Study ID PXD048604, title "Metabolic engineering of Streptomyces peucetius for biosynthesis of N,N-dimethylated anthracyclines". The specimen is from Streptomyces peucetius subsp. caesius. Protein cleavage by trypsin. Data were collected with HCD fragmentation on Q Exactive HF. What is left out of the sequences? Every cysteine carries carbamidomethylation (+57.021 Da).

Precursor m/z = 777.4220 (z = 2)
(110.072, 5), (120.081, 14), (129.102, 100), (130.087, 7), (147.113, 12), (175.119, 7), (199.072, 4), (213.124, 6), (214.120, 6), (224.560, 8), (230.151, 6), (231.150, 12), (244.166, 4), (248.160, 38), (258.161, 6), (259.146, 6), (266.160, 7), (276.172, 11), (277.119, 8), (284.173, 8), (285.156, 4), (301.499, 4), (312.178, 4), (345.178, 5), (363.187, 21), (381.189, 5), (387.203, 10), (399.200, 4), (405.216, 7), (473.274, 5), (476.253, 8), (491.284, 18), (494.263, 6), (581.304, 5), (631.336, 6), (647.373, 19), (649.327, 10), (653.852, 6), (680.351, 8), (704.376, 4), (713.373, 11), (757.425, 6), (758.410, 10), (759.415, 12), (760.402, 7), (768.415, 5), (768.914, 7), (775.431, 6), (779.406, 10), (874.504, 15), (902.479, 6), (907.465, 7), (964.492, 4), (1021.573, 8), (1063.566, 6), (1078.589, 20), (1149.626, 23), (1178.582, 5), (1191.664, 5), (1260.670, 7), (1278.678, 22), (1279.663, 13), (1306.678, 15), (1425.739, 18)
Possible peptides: {"KFEAGFVQGVKDTK": "near certain, 99%"}
PTMs: none
Theoretical neutral mass: 1552.8249 Da
Precursor error: +2.9 ppm
Intensity explained: 79%
Backbone bonds with an ion: 13 of 13
Protein's organism: Streptomyces peucetius
Precursor neutral mass: 1552.829 Da
What each peak is:
y1: 147.113
y2: 248.160
y3: 363.187
y4: 491.284
y6: 647.373
y7: 775.431
y8: 874.504
y9: 1021.573
y10: 1078.589
y11: 1149.626
y12: 1278.678
y13: 1425.739
y13++: 713.373
b2: 276.172
b3: 405.216
b4: 476.253
b6: 680.351
b7: 779.406
b8: 907.465
b9: 964.492
b10: 1063.566
b11: 1191.664
b12: 1306.678
b12++: 653.852
b13++: 704.376
y1-H2O: 129.102
y1-NH3: 130.087
y2-H2O: 230.151
y3-H2O: 345.178
y4-H2O: 473.274
y7-H2O: 757.425
y7-NH3: 758.410
y12-H2O: 1260.670
y12-NH3++: 631.336
b2-H2O: 258.161
b2-NH3: 259.146
b3-H2O: 387.203
p-H2O++: 768.415
p-NH3++: 768.914
FE internal: 277.119
VQG internal: 285.156
immonium F: 120.081